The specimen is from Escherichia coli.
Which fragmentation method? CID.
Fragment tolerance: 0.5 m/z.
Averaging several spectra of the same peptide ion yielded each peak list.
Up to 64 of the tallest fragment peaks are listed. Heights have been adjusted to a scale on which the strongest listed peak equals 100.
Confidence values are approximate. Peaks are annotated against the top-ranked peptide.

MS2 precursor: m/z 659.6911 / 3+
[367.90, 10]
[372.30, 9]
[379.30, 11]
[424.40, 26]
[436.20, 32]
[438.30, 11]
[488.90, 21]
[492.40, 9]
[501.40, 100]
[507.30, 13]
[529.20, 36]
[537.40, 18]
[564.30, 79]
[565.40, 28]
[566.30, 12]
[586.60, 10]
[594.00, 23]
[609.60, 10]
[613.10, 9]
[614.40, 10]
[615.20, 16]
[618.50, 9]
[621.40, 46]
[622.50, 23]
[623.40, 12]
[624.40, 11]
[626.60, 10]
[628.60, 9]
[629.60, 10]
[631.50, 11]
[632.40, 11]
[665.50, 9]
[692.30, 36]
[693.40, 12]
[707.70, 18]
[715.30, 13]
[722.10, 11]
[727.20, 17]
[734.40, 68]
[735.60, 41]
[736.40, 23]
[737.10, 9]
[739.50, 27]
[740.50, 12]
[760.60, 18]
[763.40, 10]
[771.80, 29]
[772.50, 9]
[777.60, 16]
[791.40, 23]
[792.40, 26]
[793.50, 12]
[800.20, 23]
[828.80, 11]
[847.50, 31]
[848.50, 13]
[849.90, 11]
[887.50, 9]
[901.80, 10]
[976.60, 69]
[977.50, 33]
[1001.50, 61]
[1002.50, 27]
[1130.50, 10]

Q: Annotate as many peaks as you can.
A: 379.30 [y3 +GM(ox)R], 436.20 [y4 +G], 507.30 [y5 +A], 564.30 [y6 +G], 692.30 [y7 +Q], 791.40 [y8 +V], 1001.50 [y10 +PI], 501.40 [y10²⁺], 1130.50 [y11 +E], 621.40 [b6], 734.40 [b7 +I], 367.90 [b7²⁺], 847.50 [b8 +I], 424.40 [b8²⁺], 976.60 [b9 +E], 488.90 [b9²⁺], 537.40 [b10²⁺ +P], 594.00 [b11²⁺ +I], 707.70 [b13²⁺ +VQ], 800.20 [b16²⁺ +GAG], 565.40 [y6 13C], 693.40 [y7 13C], 735.60 [b7 13C], 848.50 [b8 13C], 977.50 [b9 13C], 1002.50 [y10 13C]

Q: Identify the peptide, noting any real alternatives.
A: HEIAAVIIEPIVQGAGGM(ox)R
Conf.: secure, 99%
Other possibilities: none in contention

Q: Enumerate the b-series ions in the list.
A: b6, b7, b8, b9, b10, b11, b13 and b16.